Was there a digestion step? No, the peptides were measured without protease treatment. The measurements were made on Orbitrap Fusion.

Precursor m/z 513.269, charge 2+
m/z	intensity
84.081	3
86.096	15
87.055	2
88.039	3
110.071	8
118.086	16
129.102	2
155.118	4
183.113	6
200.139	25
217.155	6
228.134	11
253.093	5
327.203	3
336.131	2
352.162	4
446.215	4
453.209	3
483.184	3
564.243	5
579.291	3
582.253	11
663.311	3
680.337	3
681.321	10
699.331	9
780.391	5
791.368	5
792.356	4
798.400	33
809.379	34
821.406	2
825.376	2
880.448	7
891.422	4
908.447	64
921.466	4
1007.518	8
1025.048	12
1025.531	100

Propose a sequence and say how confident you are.
NLVDHTEVV
P(correct): 99%
Also possible: none found

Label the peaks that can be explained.
prec+ 1025.531
b8+ 908.447
b7+ 809.379
y7+ 798.400
a2+ 200.139
y1+ 118.086
imm L/I 86.096
b2+ 228.134
y6-H2O+ 681.321
y6+ 699.331
imm H 110.071
a8+ 880.448
y2+ 217.155
y7-H2O+ 780.391
b7-H2O+ 791.368
internal-DH 253.093
internal-VDH 352.162
b7-NH3+ 792.356
b8-NH3+ 891.422
b8-NH3++ 446.215
b3+ 327.203
imm D 88.039
internal-DHTE 483.184
internal-VDHT 453.209
b6+ 680.337
b5+ 579.291
b6-NH3+ 663.311
a1+ 87.055

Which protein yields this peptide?
WD repeat and SOCS box-containing protein 1 (WSB1, Q9Y6I7), residues 165 to 173.